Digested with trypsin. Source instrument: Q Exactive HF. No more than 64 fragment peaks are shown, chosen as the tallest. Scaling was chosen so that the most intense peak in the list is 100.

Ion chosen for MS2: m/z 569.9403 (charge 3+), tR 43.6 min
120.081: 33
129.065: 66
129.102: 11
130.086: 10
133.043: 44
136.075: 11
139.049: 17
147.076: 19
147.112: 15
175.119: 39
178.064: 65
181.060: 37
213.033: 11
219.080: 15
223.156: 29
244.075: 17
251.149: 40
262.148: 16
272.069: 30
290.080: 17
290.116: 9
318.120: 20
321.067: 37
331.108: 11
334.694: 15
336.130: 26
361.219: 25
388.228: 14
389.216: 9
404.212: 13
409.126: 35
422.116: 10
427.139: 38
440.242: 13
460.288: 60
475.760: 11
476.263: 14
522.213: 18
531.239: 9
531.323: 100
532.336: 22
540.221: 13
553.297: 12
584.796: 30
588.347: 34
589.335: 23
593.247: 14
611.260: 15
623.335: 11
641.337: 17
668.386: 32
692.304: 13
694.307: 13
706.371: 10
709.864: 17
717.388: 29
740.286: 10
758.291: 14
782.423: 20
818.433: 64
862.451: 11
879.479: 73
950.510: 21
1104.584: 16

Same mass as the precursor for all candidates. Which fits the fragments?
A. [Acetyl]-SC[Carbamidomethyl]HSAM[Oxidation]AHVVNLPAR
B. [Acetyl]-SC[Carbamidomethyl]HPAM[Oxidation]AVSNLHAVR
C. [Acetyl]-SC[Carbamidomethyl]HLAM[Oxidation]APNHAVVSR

Choose C, [Acetyl]-SC[Carbamidomethyl]HLAM[Oxidation]APNHAVVSR. How many b and y ions does each candidate match? 5 for A, 5 for B and 20 for C.

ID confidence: 0.90
Assignments: 133.043 is imm C(cam); 175.119 is y1; 219.080 is internal AM[Oxidation]; 223.156 is internal HL-CO; 251.149 is internal HL; 262.148 is y2; 272.069 is b2-H2O; 290.080 is b2; 290.116 is internal AM[Oxidation]A; 334.694 is y6++; 361.219 is y3; 409.126 is b3-H2O; 427.139 is b3; 440.242 is y8++; 460.288 is y4; 475.760 is y9++; 522.213 is b4-H2O; 531.323 is y5; 540.221 is b4; 584.796 is y11++; 593.247 is b5-H2O; 611.260 is b5; 641.337 is y12++; 668.386 is y6; 709.864 is y13++; 740.286 is b6-H2O; 758.291 is b6; 782.423 is y7; 862.451 is y8-NH3; 879.479 is y8; 950.510 is y9; 1104.584 is y11-CH4SO